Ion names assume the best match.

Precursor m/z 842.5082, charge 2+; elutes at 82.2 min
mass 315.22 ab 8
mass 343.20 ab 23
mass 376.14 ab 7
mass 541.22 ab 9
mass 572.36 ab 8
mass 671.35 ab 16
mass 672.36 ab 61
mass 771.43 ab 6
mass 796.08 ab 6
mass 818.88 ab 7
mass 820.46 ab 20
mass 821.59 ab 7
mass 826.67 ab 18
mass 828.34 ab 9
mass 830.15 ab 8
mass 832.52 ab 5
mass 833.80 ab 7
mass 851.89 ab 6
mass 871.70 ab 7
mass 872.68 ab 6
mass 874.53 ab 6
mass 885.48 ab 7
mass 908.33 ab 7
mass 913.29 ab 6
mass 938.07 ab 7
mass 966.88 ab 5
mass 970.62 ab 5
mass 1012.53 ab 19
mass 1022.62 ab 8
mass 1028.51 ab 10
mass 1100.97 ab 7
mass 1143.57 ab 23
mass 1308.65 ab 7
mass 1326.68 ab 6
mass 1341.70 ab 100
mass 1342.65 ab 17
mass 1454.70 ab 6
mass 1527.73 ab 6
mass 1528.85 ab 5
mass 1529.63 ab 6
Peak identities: 376.14 is y1; 672.36 is y4; 771.43 is y5; 1143.57 is y9; 572.36 is y9²⁺; 1341.70 is y11; 671.35 is y11²⁺; 343.20 is b1; 541.22 is b3; 1012.53 is b8; 1308.65 is b11; 1028.51 is y8-H2O; 315.22 is a1; 885.48 is a7; 1342.65 is y11 13C
Sequences that fit: {"(+229.16)-LPTPTSSVPAQK(+229.16)": 0.99}
Mods: a TMT 6/10/11-plex tag on the N-terminus and a TMT 6/10/11-plex tag on K12; Elemental formula: C70[13C]8H132N16[15N]2O22; Intensity explained: 63%; Bond coverage: 5 of 11; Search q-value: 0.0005; Taxon: Homo sapiens

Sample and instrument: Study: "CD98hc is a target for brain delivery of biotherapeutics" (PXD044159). Derived from Homo sapiens. Cleavage enzyme: trypsin. Spectra from Orbitrap Fusion, fragmentation method CID. Fragments were measured at unit resolution, so match them within 0.5 m/z.